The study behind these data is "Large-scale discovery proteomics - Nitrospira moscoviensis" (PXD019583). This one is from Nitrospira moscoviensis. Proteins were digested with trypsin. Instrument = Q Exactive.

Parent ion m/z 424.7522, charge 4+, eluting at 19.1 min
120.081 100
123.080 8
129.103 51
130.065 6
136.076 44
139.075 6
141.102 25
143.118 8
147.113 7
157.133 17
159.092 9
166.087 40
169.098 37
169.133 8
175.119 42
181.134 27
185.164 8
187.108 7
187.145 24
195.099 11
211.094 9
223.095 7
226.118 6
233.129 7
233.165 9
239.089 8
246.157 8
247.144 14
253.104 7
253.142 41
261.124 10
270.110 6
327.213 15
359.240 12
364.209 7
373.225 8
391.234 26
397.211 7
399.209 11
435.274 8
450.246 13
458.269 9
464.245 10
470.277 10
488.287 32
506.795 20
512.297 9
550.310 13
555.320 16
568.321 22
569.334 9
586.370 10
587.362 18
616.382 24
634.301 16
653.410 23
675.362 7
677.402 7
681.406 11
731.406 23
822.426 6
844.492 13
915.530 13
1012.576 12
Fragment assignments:
175.119: y1+ +R
246.157: y2+ +A
359.240: y3+ +I
616.382: y5+ +KE
731.406: y6+ +D
844.492: y7+ +I
915.530: y8+ +A
458.269: y8++
1012.576: y9+ +P
506.795: y9++
555.320: y10++ +P
391.234: b3+ +KVY
488.287: b4+ +P
587.362: b5+ +V
373.225: b3-H2O+
470.277: b4-H2O+
397.211: internal-PAID
136.076: Y immonium
Candidates: {"KVYPVPPAIDKEIAR": "99%"}
Formula: C79H130N20O21
Calculated monoisotopic mass: 1694.9719 Da
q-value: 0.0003
Protein match: Adenosylhomocysteinase (ahcY, A0A0K2G8F8)
Species: Nitrospira moscoviensis
Precursor neutral mass: 1694.980 Da